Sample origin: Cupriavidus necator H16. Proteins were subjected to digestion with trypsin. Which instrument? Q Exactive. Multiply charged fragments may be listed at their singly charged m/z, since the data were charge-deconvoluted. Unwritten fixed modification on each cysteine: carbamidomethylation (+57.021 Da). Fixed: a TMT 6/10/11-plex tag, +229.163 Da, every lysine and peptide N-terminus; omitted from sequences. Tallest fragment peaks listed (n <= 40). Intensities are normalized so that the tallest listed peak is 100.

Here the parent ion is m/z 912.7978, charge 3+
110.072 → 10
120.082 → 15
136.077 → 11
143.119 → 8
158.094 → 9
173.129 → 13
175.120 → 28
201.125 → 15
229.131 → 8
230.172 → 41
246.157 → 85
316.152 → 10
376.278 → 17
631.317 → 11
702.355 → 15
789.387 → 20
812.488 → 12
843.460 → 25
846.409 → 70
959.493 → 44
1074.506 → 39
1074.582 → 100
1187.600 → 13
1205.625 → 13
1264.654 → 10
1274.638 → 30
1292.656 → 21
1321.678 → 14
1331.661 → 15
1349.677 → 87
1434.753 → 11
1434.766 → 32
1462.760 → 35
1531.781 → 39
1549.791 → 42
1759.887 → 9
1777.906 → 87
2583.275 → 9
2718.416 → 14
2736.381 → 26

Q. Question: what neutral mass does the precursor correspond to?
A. With 1.00728 as the proton mass, (m/z − 1.00728) × 3 = 2735.372 Da.

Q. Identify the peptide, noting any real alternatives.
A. SRPLEFDMSGLSLDLGSAAQADAR (secure, 99%)

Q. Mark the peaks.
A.
y1: 175.120
y2: 246.157
y6: 631.317
y7: 702.355
y8: 789.387
y9: 846.409
y10: 959.493
y12: 1187.600
y13: 1274.638
y16: 1531.781
b5: 812.488
b7: 1074.582
b8: 1205.625
b9: 1292.656
b10: 1349.677
b11: 1462.760
b12: 1549.791
b14: 1777.906
y1-NH3: 158.094
y2-NH3: 229.131
b10-H2O: 1331.661
b14-H2O: 1759.887
a9: 1264.654
a10: 1321.678
a11: 1434.766
prec: 2736.381
internal LS-CO: 173.129
internal LS: 201.125
internal SLD: 316.152
Imm-F: 120.082
whole tag: 230.172

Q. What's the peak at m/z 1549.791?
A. Peak at m/z 1549.791, assigned b12: the first 12 residues (SRPLEFDMSGLS), charge 1+.

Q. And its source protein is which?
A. Pilus assembly protein FimV (fimV, Q0K8H2), residues 822 to 845.